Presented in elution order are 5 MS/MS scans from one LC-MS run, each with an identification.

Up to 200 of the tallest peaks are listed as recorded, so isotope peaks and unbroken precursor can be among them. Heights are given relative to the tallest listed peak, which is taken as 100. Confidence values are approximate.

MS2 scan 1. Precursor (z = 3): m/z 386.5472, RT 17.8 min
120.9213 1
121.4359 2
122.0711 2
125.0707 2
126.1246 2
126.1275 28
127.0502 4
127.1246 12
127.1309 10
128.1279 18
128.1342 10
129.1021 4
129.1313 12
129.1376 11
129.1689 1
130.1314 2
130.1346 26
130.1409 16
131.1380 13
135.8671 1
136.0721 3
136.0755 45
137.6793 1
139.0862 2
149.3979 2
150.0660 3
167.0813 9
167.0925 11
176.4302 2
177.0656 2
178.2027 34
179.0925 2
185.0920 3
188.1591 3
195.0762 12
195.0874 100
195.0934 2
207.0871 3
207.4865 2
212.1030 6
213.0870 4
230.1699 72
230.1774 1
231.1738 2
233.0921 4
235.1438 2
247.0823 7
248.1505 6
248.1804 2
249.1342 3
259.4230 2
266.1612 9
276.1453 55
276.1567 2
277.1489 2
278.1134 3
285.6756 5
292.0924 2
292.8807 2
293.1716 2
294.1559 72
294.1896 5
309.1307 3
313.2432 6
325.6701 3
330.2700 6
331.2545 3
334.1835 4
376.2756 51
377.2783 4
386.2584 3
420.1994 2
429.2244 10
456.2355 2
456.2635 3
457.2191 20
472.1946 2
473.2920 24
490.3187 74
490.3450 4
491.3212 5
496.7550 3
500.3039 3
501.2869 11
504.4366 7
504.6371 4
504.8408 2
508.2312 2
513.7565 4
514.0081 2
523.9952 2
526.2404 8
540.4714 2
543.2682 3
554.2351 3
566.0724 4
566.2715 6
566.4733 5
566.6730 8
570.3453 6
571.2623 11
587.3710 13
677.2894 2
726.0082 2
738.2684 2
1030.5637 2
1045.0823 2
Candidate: HGVYNPNK(+229.16)
Confidence: high
Modified residues: a TMT 6/10/11-plex tag on K8
Matched intensity: 74%
Fragment annotation: 376.2756 y1 | 490.3187 y2 | 587.3710 y3 | 294.1896 y3^2 | 195.0874 b2 | 294.1559 b3 | 457.2191 b4 | 571.2623 b5 | 473.2920 y2-17 | 570.3453 y3-17 | 285.6756 y3-17^2 | 276.1453 b3-18 | 554.2351 b5-17 | 167.0925 a2 | 266.1612 a3 | 429.2244 a4 | 543.2682 a5 | 212.1030 internal NP | 278.1134 internal YN | 136.0755 Y immonium | 230.1699 cleaved tag | 126.1246 reporter ion | 126.1275 reporter ion | 127.1246 reporter ion | 127.1309 reporter ion | 128.1279 reporter ion | 128.1342 reporter ion | 129.1313 reporter ion | 129.1376 reporter ion | 130.1314 reporter ion | 130.1346 reporter ion | 130.1409 reporter ion | 131.1380 reporter ion | 231.1738 cleaved tag iso1 | 277.1489 b3-18 iso1 | 377.2783 y1 iso1 | 491.3212 y2 iso1

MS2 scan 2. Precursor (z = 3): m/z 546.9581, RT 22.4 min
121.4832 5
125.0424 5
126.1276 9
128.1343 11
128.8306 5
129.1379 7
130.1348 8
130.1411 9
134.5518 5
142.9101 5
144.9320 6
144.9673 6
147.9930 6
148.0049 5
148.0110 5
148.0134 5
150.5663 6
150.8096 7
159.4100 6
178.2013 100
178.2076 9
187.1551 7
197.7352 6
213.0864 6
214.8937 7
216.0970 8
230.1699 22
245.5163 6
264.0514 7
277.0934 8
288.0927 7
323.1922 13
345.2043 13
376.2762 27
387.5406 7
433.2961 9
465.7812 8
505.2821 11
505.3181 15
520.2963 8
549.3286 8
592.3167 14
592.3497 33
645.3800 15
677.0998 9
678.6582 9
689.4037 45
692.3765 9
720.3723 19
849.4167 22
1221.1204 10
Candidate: (+229.16)-SSTSQETPSEK(+229.16)
Confidence: high
Modified residues: a TMT 6/10/11-plex tag on the N-terminus and a TMT 6/10/11-plex tag on K11
Matched intensity: 44%
Termini: one end was not made by the enzyme
Fragment annotation: 376.2762 y1 | 505.3181 y2 | 592.3497 y3 | 689.4037 y4 | 345.2043 y4^2 | 505.2821 b3 | 592.3167 b4 | 720.3723 b5 | 849.4167 b6 | 692.3765 a5 | 230.1699 cleaved tag | 126.1276 reporter ion | 128.1343 reporter ion | 129.1379 reporter ion | 130.1348 reporter ion | 130.1411 reporter ion

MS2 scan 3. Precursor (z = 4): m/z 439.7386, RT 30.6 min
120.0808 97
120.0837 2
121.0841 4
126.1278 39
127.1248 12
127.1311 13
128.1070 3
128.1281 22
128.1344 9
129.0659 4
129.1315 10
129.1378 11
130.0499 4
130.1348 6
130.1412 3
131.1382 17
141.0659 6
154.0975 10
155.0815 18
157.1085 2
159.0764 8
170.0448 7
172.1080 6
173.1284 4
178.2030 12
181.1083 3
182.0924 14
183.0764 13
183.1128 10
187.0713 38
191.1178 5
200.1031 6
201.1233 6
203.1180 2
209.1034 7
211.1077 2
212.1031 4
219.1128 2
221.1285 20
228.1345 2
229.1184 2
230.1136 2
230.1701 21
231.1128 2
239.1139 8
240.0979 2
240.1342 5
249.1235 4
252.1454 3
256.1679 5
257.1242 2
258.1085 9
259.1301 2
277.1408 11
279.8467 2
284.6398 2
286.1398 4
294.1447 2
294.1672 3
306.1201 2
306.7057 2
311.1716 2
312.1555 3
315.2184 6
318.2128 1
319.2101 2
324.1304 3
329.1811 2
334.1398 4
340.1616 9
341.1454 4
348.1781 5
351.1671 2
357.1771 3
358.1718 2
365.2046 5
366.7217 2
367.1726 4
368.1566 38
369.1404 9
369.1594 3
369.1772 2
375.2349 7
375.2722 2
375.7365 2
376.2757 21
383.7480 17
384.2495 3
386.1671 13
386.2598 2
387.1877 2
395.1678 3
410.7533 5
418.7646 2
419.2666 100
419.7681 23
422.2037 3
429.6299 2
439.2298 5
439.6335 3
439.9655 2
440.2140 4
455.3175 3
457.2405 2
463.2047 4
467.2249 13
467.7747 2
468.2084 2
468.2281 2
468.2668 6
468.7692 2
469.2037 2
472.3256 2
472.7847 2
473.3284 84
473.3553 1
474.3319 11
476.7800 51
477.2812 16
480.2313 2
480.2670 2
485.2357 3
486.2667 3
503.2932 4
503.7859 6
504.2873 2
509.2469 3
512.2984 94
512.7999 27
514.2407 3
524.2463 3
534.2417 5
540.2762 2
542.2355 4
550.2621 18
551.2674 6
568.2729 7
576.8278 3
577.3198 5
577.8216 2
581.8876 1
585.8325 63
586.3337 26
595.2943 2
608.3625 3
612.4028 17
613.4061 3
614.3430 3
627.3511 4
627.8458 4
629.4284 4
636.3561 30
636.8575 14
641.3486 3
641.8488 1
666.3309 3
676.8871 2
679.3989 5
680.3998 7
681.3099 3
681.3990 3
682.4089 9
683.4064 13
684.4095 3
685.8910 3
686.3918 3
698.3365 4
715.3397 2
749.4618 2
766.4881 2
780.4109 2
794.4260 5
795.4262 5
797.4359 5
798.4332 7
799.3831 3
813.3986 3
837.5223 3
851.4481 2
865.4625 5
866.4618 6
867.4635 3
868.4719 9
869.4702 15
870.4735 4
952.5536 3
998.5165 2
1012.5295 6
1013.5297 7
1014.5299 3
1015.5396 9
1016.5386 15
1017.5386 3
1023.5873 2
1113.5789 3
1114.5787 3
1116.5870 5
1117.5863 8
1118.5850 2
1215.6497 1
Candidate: QAGEVTFADAHRPK(+229.16)
Confidence: high
Modified residues: a TMT 6/10/11-plex tag on K14
Matched intensity: 74%
Fragment annotation: 376.2757 y1 | 473.3284 y2 | 629.4284 y3 | 315.2184 y3^2 | 766.4881 y4 | 383.7480 y4^2 | 256.1679 y4^3 | 837.5223 y5 | 419.2666 y5^2 | 279.8467 y5^3 | 952.5536 y6 | 476.7800 y6^2 | 1023.5873 y7 | 512.2984 y7^2 | 585.8325 y8^2 | 636.3561 y9^2 | 685.8910 y10^2 | 200.1031 b2 | 257.1242 b3 | 386.1671 b4 | 485.2357 b5 | 455.3175 y2-18 | 612.4028 y3-17 | 306.7057 y3-17^2 | 749.4618 y4-17 | 375.2349 y4-17^2 | 410.7533 y5-17^2 | 467.7747 y6-18^2 | 468.2668 y6-17^2 | 503.2932 y7-18^2 | 503.7859 y7-17^2 | 576.8278 y8-18^2 | 577.3198 y8-17^2 | 627.3511 y9-18^2 | 676.8871 y10-18^2 | 182.0924 b2-18 | 183.0764 b2-17 | 239.1139 b3-18 | 240.0979 b3-17 | 368.1566 b4-18 | 369.1404 b4-17 | 467.2249 b5-18 | 468.2084 b5-17 | 568.2729 b6-18 | 715.3397 b7-18 | 172.1080 a2 | 358.1718 a4 | 457.2405 a5 | 129.0659 internal AG | 159.0764 internal GE-28 | 173.1284 internal VT-28 | 181.1083 internal AH-28 | 183.1128 internal VT-18 | 187.0713 internal GE | 191.1178 internal FA-28 | 201.1233 internal VT | 209.1034 internal AH | 211.1077 internal EV-18 | 219.1128 internal FA | 221.1285 internal TF-28 | 229.1184 internal EV | 231.1128 internal TF-18 | 249.1235 internal TF | 258.1085 internal AGE | 286.1398 internal GEV | 294.1672 internal HR | 324.1304 internal DAH | 334.1398 internal FAD | 357.1771 internal AGEV | 365.2046 internal AHR | 387.1877 internal GEVT | 395.1678 internal ADAH | 480.2313 internal DAHR | 120.0808 F immonium | 230.1701 cleaved tag | 126.1278 reporter ion | 127.1248 reporter ion | 127.1311 reporter ion | 128.1281 reporter ion | 128.1344 reporter ion | 129.1315 reporter ion | 129.1378 reporter ion | 130.1348 reporter ion | 130.1412 reporter ion | 131.1382 reporter ion | 121.0841 F immonium iso1 | 369.1594 b4-18 iso1 | 375.7365 y4-17^2 iso1 | 384.2495 y4^2 iso1 | 419.7681 y5^2 iso1 | 468.2281 b5-18 iso1 | 468.7692 y6-17^2 iso1 | 474.3319 y2 iso1 | 477.2812 y6^2 iso1 | 504.2873 y7-17^2 iso1 | 512.7999 y7^2 iso1 | 577.8216 y8-17^2 iso1 | 586.3337 y8^2 iso1 | 613.4061 y3-17 iso1 | 636.8575 y9^2 iso1 | 686.3918 y10^2 iso1

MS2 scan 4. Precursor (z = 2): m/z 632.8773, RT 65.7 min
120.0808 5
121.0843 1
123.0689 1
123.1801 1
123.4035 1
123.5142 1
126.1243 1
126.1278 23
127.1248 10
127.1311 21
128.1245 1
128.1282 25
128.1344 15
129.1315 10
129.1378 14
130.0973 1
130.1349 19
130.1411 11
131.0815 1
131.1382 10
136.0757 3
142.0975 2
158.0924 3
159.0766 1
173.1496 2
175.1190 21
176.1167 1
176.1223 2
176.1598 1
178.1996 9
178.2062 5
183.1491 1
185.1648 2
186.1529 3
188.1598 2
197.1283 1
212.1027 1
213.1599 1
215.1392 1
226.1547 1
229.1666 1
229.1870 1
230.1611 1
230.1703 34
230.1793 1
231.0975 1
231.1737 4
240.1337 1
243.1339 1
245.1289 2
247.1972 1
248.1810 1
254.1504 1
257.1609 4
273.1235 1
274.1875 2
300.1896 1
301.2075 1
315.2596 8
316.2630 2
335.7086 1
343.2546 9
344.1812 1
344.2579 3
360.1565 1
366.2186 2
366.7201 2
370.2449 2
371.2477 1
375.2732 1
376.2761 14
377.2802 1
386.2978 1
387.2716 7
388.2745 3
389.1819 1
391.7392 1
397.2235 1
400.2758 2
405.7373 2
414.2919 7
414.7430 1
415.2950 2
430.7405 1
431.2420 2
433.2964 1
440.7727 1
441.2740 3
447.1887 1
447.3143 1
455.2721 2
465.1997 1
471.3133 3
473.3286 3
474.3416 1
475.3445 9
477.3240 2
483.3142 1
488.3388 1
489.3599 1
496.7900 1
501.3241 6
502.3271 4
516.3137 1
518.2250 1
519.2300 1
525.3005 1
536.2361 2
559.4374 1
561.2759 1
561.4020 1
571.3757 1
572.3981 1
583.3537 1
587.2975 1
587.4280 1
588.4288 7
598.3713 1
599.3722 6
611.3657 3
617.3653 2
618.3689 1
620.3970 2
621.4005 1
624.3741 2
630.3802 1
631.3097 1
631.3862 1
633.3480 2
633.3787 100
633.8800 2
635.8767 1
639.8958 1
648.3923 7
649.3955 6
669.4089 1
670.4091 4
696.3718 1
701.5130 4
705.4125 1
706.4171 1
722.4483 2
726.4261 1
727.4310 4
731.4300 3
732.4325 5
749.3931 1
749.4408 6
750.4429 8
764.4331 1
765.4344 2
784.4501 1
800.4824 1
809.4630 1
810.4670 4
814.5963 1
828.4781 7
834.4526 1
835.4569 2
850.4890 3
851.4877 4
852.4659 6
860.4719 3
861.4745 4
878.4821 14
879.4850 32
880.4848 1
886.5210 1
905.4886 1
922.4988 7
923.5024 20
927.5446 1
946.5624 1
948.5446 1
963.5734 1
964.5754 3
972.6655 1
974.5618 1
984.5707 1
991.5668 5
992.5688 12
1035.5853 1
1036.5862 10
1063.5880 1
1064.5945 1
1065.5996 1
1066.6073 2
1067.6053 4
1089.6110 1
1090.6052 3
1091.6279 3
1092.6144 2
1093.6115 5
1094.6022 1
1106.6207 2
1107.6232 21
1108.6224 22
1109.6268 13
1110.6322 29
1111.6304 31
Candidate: (+229.16)-LASFTELVR
Confidence: high
Modified residues: a TMT 6/10/11-plex tag on the N-terminus
Matched intensity: 39%
Termini: one end was not made by the enzyme
Fragment annotation: 175.1190 y1 | 274.1875 y2 | 387.2716 y3 | 516.3137 y4 | 617.3653 y5 | 764.4331 y6 | 922.4988 y8 | 343.2546 b1 | 414.2919 b2 | 501.3241 b3 | 648.3923 b4 | 749.4408 b5 | 878.4821 b6 | 991.5668 b7 | 158.0924 y1-17 | 257.1609 y2-17 | 370.2449 y3-17 | 483.3142 b3-18 | 630.3802 b4-18 | 731.4300 b5-18 | 860.4719 b6-18 | 315.2596 a1 | 386.2978 a2 | 473.3286 a3 | 620.3970 a4 | 850.4890 a6 | 963.5734 a7 | 344.1812 internal TEL | 465.1997 internal SFTE | 120.0808 F immonium | 230.1703 cleaved tag | 126.1243 reporter ion | 126.1278 reporter ion | 127.1248 reporter ion | 127.1311 reporter ion | 128.1245 reporter ion | 128.1282 reporter ion | 128.1344 reporter ion | 129.1315 reporter ion | 129.1378 reporter ion | 130.1349 reporter ion | 130.1411 reporter ion | 131.1382 reporter ion | 121.0843 F immonium iso1 | 176.1223 y1 iso1 | 231.1737 cleaved tag iso1 | 316.2630 a1 iso1 | 344.2579 b1 iso1 | 371.2477 y3-17 iso1 | 388.2745 y3 iso1 | 415.2950 b2 iso1 | 502.3271 b3 iso1 | 618.3689 y5 iso1 | 621.4005 a4 iso1

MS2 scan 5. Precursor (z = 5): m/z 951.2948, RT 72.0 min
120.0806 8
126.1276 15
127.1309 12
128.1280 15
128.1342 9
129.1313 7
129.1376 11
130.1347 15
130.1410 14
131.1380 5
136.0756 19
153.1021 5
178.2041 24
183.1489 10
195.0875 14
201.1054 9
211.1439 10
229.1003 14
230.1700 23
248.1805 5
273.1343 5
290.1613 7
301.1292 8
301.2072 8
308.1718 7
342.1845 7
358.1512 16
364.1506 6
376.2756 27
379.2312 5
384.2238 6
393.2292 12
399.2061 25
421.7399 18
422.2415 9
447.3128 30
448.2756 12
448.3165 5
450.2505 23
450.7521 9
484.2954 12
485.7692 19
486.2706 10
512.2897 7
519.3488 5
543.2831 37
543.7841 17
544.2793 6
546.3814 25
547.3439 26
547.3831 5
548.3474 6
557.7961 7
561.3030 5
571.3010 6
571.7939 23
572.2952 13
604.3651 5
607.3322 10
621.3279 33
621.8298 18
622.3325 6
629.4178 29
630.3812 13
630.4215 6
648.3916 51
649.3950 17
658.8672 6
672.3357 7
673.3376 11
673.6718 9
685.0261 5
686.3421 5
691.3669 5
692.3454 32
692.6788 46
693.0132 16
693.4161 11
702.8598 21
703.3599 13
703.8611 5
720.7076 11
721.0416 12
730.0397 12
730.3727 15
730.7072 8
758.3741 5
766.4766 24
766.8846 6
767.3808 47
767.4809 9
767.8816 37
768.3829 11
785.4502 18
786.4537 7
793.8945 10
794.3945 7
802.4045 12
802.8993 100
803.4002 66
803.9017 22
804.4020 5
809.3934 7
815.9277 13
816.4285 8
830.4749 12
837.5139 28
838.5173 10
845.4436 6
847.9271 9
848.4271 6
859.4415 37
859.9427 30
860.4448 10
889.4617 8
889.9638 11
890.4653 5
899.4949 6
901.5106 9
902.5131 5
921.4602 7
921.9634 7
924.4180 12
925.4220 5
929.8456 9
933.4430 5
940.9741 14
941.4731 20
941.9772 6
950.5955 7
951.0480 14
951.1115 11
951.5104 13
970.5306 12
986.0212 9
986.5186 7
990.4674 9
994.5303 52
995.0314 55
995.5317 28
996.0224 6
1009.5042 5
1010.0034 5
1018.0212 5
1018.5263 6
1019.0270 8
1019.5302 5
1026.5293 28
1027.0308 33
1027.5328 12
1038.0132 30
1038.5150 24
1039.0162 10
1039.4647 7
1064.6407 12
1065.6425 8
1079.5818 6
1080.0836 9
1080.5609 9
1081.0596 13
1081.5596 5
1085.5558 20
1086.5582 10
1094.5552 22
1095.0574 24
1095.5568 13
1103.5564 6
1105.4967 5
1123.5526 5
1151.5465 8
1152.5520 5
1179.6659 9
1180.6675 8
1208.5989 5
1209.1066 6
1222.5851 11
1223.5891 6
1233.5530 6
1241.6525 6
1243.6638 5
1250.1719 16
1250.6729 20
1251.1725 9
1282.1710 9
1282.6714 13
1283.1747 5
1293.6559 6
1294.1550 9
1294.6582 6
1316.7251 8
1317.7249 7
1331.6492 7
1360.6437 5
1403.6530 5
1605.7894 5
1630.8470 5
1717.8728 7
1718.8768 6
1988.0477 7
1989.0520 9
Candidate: (+229.16)-AFVTHGGAN(+0.98)GVYEAIYHGIPMIGIPLFGEQHDNIAHM(+15.99)VAK(+229.16) selected as M+2
Confidence: fairly high
Modified residues: a TMT 6/10/11-plex tag on the N-terminus, deamidation on N9, oxidation on M37 and a TMT 6/10/11-plex tag on K40
Matched intensity: 85%
Fragment annotation: 376.2756 y1 | 447.3128 y2 | 546.3814 y3 | 693.4161 y4 | 830.4749 y5 | 901.5106 y6 | 1243.6638 y9 | 847.9271 y13^2 | 921.4602 y14^2 | 1026.5293 y16^2 | 1282.1710 y21^2 | 301.2072 b1 | 448.2756 b2 | 547.3439 b3 | 648.3916 b4 | 785.4502 b5 | 393.2292 b5^2 | 421.7399 b6^2 | 899.4949 b7 | 450.2505 b7^2 | 970.5306 b8 | 485.7692 b8^2 | 1085.5558 b9 | 543.2831 b9^2 | 571.7939 b10^2 | 1241.6525 b11 | 621.3279 b11^2 | 702.8598 b12^2 | 767.3808 b13^2 | 802.8993 b14^2 | 1717.8728 b15 | 859.4415 b15^2 | 940.9741 b16^2 | 1009.5042 b17^2 | 673.3376 b17^3 | 1038.0132 b18^2 | 692.3454 b18^3 | 1094.5552 b19^2 | 730.0397 b19^3 | 1208.5989 b21^2 | 1293.6559 b23^2 | 629.4178 y4-64 | 766.4766 y5-64 | 837.5139 y6-64 | 950.5955 y7-64 | 1064.6407 y8-64 | 1179.6659 y9-64 | 1316.7251 y10-64 | 1630.8470 y13-64 | 815.9277 y13-64^2 | 889.4617 y14-64^2 | 1988.0477 y16-64 | 994.5303 y16-64^2 | 1018.0212 y16-17^2 | 1250.1719 y21-64^2 | 630.3812 b4-18 | 384.2238 b5-18^2 | 758.3741 b13-18^2 | 793.8945 b14-18^2 | 519.3488 a3 | 183.1489 internal IP-28 | 195.0875 internal HG | 201.1054 internal PM-28 | 211.1439 internal IP | 229.1003 internal PM | 273.1343 internal YH-28 | 301.1292 internal YH | 308.1718 internal HGI | 342.1845 internal IPM | 358.1512 internal YHG | 364.1506 internal YEA | 399.2061 internal GIPM | 512.2897 internal PMIGI | 544.2793 internal PLFGE | 672.3357 internal PLFGEQ | 120.0806 F immonium | 136.0756 Y immonium | 230.1700 cleaved tag | 126.1276 reporter ion | 127.1309 reporter ion | 128.1280 reporter ion | 128.1342 reporter ion | 129.1313 reporter ion | 129.1376 reporter ion | 130.1347 reporter ion | 130.1410 reporter ion | 131.1380 reporter ion | 422.2415 b6^2 iso1 | 448.3165 y2 iso1 | 450.7521 b7^2 iso1 | 486.2706 b8^2 iso1 | 543.7841 b9^2 iso1 | 547.3831 y3 iso1 | 548.3474 b3 iso1 | 572.2952 b10^2 iso1 | 621.8298 b11^2 iso1 | 622.3325 b11^2 iso2 | 630.4215 y4-64 iso1 | 649.3950 b4 iso1 | 673.6718 b17^3 iso1 | 692.6788 b18^3 iso1 | 693.0132 b18^3 iso2 | 703.3599 b12^2 iso1 | 703.8611 b12^2 iso2 | 730.3727 b19^3 iso1 | 730.7072 b19^3 iso2 | 767.4809 y5-64 iso1 | 767.8816 b13^2 iso1 | 768.3829 b13^2 iso2 | 786.4537 b5 iso1 | 794.3945 b14-18^2 iso1 | 803.4002 b14^2 iso1 | 803.9017 b14^2 iso2 | 804.4020 b14^2 iso3 | 816.4285 y13-64^2 iso1 | 838.5173 y6-64 iso1 | 848.4271 y13^2 iso1 | 859.9427 b15^2 iso1 | 860.4448 b15^2 iso2 | 889.9638 y14-64^2 iso1 | 890.4653 y14-64^2 iso2 | 902.5131 y6 iso1 | 921.9634 y14^2 iso1 | 941.4731 b16^2 iso1 | 941.9772 b16^2 iso2 | 995.0314 y16-64^2 iso1 | 995.5317 y16-64^2 iso2 | 1010.0034 b17^2 iso1 | 1018.5263 y16-17^2 iso1 | 1019.0270 y16-17^2 iso2 | 1019.5302 y16-17^2 iso3 | 1027.0308 y16^2 iso1 | 1027.5328 y16^2 iso2 | 1038.5150 b18^2 iso1 | 1039.0162 b18^2 iso2 | 1065.6425 y8-64 iso1 | 1086.5582 b9 iso1 | 1095.0574 b19^2 iso1 | 1095.5568 b19^2 iso2 | 1180.6675 y9-64 iso1 | 1209.1066 b21^2 iso1 | 1250.6729 y21-64^2 iso1 | 1251.1725 y21-64^2 iso2 | 1282.6714 y21^2 iso1 | 1283.1747 y21^2 iso2 | 1294.1550 b23^2 iso1 | 1294.6582 b23^2 iso2 | 1317.7249 y10-64 iso1 | 1718.8768 b15 iso1 | 1989.0520 y16-64 iso1

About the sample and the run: Organism: Mus musculus. Recorded for this sample: run type: fraction series; material: liver; genotype: Hlcs floxed; time: 24 h fasted; tmt mix: eGFP-injected control and iCre-injected Hlcs liver knockout; fraction: 12. Proteins were cut into peptides with trypsin. The fragmentation method was HCD, and the measurements were made on Orbitrap Fusion Lumos.